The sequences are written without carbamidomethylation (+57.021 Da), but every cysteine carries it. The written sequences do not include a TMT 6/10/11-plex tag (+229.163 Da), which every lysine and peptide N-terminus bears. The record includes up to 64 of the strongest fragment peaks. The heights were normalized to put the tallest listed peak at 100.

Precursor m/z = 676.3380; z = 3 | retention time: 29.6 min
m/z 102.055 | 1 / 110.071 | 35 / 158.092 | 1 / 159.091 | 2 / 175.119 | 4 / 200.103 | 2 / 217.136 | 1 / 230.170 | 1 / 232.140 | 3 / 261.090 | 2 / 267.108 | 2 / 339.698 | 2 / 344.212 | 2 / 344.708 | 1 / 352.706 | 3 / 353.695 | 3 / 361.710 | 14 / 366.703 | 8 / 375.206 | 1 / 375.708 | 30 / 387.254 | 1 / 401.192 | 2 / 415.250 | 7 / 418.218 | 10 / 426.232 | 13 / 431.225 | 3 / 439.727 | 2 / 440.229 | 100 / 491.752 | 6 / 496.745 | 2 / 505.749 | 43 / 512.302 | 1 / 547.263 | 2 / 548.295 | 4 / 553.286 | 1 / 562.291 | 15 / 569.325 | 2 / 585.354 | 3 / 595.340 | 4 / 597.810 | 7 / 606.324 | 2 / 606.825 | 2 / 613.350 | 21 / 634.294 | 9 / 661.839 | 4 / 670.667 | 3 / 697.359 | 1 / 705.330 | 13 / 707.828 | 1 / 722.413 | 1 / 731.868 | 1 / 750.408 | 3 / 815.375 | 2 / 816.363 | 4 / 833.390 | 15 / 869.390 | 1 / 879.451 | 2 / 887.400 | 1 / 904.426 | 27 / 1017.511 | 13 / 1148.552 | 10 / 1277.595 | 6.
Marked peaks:
175.12: y1
232.14: y2
418.22: y3
547.26: y4
634.29: y5
705.33: y6
833.39: y7
904.43: y8
1017.51: y9
1148.55: y10
1277.60: y11
707.83: y12 2+
344.21: b1
415.25: b2
512.30: b3
613.35: b4
750.41: b5
375.71: b5 2+
879.45: b6
440.23: b6 2+
505.75: b7 2+
562.29: b8 2+
597.81: b9 2+
661.84: b10 2+
697.36: b11 2+
158.09: y1-NH3
401.19: y3-NH3
815.38: y7-H2O
816.36: y7-NH3
887.40: y8-NH3
595.34: b4-H2O
366.70: b5-H2O 2+
431.23: b6-H2O 2+
496.75: b7-H2O 2+
553.29: b8-H2O 2+
731.87: b12-H2O 2+
387.25: a2
585.35: a4
722.41: a5
670.67: prec-NH3 3+
200.10: int(AQ)
261.09: int(EM)
267.11: int(HE)
102.06: imm E
110.07: imm H
159.09: imm W
230.17: cleaved tag
Peptide: NAPTHEMLAQASEWGR
ID confidence: almost certain, 99%
Calculated mass: 2025.9893 Da
Error: +1.4 ppm
Backbone bonds with an ion: 15 of 15
Order not fixed by the main ion series: none

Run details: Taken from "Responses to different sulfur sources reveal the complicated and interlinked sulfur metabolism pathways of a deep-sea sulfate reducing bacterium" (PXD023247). Material from Oceanidesulfovibrio marinus was analysed. The sample: run type: fraction series; strain: CS1; material: cells. Digestion protease: trypsin. The measurements used Q Exactive Plus as the mass spectrometer and HCD for fragmentation.